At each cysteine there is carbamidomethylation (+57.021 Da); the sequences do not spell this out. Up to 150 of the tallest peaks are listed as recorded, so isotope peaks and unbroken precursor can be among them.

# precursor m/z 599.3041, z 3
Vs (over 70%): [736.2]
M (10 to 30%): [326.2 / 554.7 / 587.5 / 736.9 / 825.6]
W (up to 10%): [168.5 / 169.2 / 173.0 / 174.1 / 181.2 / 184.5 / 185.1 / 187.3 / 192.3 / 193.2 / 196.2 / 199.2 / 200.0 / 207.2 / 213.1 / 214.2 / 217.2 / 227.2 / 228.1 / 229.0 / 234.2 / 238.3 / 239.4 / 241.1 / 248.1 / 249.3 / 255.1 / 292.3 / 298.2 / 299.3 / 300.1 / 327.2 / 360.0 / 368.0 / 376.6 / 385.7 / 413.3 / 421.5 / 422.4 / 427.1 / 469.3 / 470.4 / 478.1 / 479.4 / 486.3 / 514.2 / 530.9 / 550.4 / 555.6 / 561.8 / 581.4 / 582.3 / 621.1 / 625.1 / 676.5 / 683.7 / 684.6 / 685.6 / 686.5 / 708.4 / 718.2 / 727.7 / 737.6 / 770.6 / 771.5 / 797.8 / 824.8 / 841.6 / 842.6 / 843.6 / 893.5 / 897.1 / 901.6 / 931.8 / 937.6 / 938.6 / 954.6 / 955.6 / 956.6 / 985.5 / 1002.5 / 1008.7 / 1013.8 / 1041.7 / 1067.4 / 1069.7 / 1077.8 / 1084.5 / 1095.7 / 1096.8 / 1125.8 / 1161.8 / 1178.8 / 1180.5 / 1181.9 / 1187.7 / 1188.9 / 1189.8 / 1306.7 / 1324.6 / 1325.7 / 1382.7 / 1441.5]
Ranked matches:
* [Delta:H(2)C(2)]-IWTEDGNLASTLGQHK	very likely, 85%
Mods: an acetaldehyde adduct on the N-terminus; Bonds covered: 8 of 15; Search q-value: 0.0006; Taxon: Homo sapiens; Precursor neutral mass: 1794.890 Da
Annotated peaks: 298.2 [a2]; 326.2 [b2]; 478.1 [y9²⁺]; 554.7 [y11-H2O²⁺ or y11-NH3²⁺]; 582.3 [y5]; 621.1 [y12²⁺]; 685.6 [y13²⁺]; 736.2 [y14²⁺]; 770.6 [y7]; 771.5 [y7+i]; 825.6 [b15²⁺]; 841.6 [y8]; 842.6 [b7]; 843.6 [b7+i]; 955.6 [b8]; 956.6 [b8+i]

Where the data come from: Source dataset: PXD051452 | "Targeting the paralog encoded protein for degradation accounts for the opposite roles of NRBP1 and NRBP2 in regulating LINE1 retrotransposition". The sample analysed here came from Homo sapiens. Digestion enzyme: trypsin. Fragment tolerance: 0.5 m/z.